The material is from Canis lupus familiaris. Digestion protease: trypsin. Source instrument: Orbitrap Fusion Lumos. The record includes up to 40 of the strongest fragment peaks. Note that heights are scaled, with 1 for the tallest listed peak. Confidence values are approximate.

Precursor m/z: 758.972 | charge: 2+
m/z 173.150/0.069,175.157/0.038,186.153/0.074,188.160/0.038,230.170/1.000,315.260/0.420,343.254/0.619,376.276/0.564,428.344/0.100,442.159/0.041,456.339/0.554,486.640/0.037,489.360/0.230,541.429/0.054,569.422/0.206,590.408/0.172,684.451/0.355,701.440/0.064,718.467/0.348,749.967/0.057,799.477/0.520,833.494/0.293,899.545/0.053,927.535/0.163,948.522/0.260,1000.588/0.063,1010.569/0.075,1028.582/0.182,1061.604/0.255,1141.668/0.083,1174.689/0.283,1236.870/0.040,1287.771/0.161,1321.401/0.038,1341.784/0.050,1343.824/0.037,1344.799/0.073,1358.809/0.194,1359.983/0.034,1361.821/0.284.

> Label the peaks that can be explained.
376.28 y1; 489.36 y2; 590.41 y3; 718.47 y4; 833.49 y5; 948.52 y6; 1061.60 y7; 1174.69 y8; 343.25 b1; 456.34 b2; 569.42 b3; 684.45 b4; 799.48 b5; 927.54 b6; 1028.58 b7; 1141.67 b8; 701.44 y4-NH3; 1010.57 b7-H2O; 315.26 a1; 428.34 a2; 541.43 a3; 899.55 a6; 1000.59 a7; 749.97 prec-H2O²⁺; 230.17 cleaved tag

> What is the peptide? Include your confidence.
[TMT6plex]-LLIDDQTLK[TMT6plex]
Estimated confidence: 0.99
Could also be: none found

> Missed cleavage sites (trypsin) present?
No missed sites.

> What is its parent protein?
Laminin subunit alpha-3 (LAMA3, A0A8C0P419), residues 2864 to 2872; number of other genes with the same peptide: 1.

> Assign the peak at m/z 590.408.
The m/z 590.408 peak is y3, meaning the last 3 residues (TLK), charge 1+.

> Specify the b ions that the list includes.
b1, b2, b3, b4, b5, b6, b7 and b8.